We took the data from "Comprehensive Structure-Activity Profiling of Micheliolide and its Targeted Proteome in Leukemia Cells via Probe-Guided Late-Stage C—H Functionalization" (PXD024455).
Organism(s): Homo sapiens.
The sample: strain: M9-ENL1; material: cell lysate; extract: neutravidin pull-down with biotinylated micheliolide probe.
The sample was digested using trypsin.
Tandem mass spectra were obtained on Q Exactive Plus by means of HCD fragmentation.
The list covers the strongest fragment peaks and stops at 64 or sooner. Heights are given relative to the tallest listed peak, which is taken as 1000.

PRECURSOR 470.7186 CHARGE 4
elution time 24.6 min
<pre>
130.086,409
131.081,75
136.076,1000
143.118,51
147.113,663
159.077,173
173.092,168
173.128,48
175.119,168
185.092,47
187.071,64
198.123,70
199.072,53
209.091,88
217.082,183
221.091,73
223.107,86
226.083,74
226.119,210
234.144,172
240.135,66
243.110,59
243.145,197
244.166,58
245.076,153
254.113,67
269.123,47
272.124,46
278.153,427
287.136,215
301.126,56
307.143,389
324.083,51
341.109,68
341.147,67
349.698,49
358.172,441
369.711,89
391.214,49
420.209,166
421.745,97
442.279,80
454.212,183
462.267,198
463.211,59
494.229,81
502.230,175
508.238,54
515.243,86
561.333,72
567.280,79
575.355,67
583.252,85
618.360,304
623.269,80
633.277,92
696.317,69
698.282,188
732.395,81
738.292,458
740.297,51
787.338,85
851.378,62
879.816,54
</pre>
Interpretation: NKDEKYNHIDESEMK, firm, 99%
Formula: C78H122N22O30S
Precursor mass error: +1.9 ppm
Share of listed intensity explained: 50%
Backbone bonds with an ion: 9 of 14
Organism: Homo sapiens
Stretches of unproven order: N1-K2, E4-K5, Y6-H8, S12-E13
Ion assignments: 147.113 [y(1)]; 278.153 [y(2)]; 494.229 [y(4)]; 623.269 [y(5)]; 738.292 [y(6)]; 851.378 [y(7)]; 633.277 [y(10)++]; 508.238 [y(12)+++]; 243.145 [b(2)]; 358.172 [b(3)]; 515.243 [b(8)++]; 130.086 [y(1)-NH3]; 226.119 [b(2)-NH3]; 341.147 [b(3)-NH3]; 199.072 [internal ES-H2O]; 217.082 [internal ES]; 245.076 [internal DE]; 136.076 [Imm-Y]